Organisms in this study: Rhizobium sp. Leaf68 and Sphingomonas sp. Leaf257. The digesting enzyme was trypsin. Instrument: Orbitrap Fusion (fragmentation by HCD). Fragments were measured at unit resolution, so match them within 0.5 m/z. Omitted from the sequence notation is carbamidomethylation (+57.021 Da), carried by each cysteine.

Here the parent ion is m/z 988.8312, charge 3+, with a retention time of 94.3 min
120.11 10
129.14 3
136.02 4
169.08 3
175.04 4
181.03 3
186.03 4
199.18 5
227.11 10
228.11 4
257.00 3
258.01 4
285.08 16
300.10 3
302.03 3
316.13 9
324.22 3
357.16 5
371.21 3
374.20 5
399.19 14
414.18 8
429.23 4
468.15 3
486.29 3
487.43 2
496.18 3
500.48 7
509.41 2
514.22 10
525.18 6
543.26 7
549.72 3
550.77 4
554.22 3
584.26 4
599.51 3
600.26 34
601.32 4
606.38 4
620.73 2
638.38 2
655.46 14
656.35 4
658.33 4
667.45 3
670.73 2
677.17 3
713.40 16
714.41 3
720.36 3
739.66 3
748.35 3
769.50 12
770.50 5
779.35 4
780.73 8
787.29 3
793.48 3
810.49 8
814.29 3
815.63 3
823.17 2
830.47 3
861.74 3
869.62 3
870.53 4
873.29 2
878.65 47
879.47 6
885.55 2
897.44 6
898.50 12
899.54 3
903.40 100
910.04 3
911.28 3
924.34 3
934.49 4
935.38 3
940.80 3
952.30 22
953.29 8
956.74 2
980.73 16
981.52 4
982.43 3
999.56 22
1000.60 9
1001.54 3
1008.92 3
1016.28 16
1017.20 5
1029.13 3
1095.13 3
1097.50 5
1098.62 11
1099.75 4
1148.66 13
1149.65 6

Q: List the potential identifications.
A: SGIPEGDDYAGFPVGGSFLVTENPAIAKR
How sure: very strong, 99%

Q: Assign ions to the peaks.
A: 175.04 = y1 +R | 374.20 = y3 +AK | 655.46 = y6 +PAI | 769.50 = y7 +N | 898.50 = y8 +E | 999.56 = y9 +T | 1098.62 = y10 +V | 780.73 = y15²⁺ | 878.65 = y17²⁺ +PV | 952.30 = y18²⁺ +F | 980.73 = y19²⁺ +G | 1016.28 = y20²⁺ +A | 903.40 = y26³⁺ | 120.11 = immonium F | 136.02 = immonium Y | 770.50 = y7 M+1 | 899.54 = y8 M+1 | 1000.60 = y9 M+1 | 1099.75 = y10 M+1

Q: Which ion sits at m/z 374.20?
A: The signal at m/z 374.20 corresponds to y3, namely the last 3 residues (AKR), charge 1+.

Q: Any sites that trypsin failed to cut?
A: 1 found, after K28.

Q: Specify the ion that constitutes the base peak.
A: m/z 903.40 is assigned as y26³⁺, that is, the last 26 residues (PEGDDYAGFPVGGSFLVTENPAIAKR), charge 3+.